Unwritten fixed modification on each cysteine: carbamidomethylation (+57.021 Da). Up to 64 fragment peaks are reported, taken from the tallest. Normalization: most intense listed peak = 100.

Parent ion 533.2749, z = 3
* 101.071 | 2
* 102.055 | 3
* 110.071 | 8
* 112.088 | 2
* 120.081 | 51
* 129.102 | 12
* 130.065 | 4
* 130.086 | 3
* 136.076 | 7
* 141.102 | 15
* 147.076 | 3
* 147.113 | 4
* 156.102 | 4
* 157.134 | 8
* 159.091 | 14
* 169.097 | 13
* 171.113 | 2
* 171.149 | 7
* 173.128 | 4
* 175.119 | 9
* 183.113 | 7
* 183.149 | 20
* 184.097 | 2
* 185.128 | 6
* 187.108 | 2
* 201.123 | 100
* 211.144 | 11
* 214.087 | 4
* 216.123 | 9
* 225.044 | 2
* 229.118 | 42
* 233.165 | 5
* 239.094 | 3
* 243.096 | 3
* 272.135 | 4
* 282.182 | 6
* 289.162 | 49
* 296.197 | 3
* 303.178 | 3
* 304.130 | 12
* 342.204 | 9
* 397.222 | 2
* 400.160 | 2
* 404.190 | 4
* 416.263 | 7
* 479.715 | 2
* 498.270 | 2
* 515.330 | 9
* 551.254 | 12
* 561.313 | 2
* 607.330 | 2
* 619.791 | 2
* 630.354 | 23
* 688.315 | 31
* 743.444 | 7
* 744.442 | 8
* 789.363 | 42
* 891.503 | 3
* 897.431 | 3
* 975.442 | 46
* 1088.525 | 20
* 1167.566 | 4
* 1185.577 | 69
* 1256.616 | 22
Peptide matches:
1) DLIAPLWTHFDNR (toss-up)
2) DIIAPLWTHFDNR (toss-up)
Measured neutral mass: 1596.803 Da
Assignments under the best match:
* 101.071 | 2 none
* 102.055 | 3 none
* 110.071 | 8 imm H
* 112.088 | 2 imm R-NH3
* 120.081 | 51 imm F
* 129.102 | 12 none
* 130.065 | 4 none
* 130.086 | 3 none
* 136.076 | 7 none
* 141.102 | 15 internal-AP-CO
* 147.076 | 3 none
* 147.113 | 4 none
* 156.102 | 4 none
* 157.134 | 8 internal-IA-CO
* 159.091 | 14 imm W
* 169.097 | 13 internal-AP
* 171.113 | 2 none
* 171.149 | 7 none
* 173.128 | 4 none
* 175.119 | 9 y1
* 183.113 | 7 none
* 183.149 | 20 internal-PL-CO
* 184.097 | 2 none
* 185.128 | 6 internal-IA
* 187.108 | 2 none
* 201.123 | 100 a2
* 211.144 | 11 internal-PL
* 214.087 | 4 none
* 216.123 | 9 none
* 225.044 | 2 none
* 229.118 | 42 b2
* 233.165 | 5 none
* 239.094 | 3 none
* 243.096 | 3 none
* 272.135 | 4 y2-NH3
* 282.182 | 6 internal-IAP
* 289.162 | 49 y2
* 296.197 | 3 none
* 303.178 | 3 none
* 304.130 | 12 none
* 342.204 | 9 b3
* 397.222 | 2 internal-PLW
* 400.160 | 2 internal-HFD
* 404.190 | 4 y3
* 416.263 | 7 none
* 479.715 | 2 y7-NH3²⁺
* 498.270 | 2 internal-PLWT
* 515.330 | 9 none
* 551.254 | 12 y4
* 561.313 | 2 none
* 607.330 | 2 none
* 619.791 | 2 none
* 630.354 | 23 none
* 688.315 | 31 y5
* 743.444 | 7 none
* 744.442 | 8 none
* 789.363 | 42 y6
* 891.503 | 3 none
* 897.431 | 3 none
* 975.442 | 46 y7
* 1088.525 | 20 y8
* 1167.566 | 4 y9-H2O
* 1185.577 | 69 y9
* 1256.616 | 22 y10

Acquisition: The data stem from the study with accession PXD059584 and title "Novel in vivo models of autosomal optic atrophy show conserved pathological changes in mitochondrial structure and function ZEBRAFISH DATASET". Sample source (organism): Danio rerio. Proteins were digested with trypsin. The instrument in this experiment was Q Exactive. Multiply charged fragments may be listed at their singly charged m/z, since the data were charge-deconvoluted.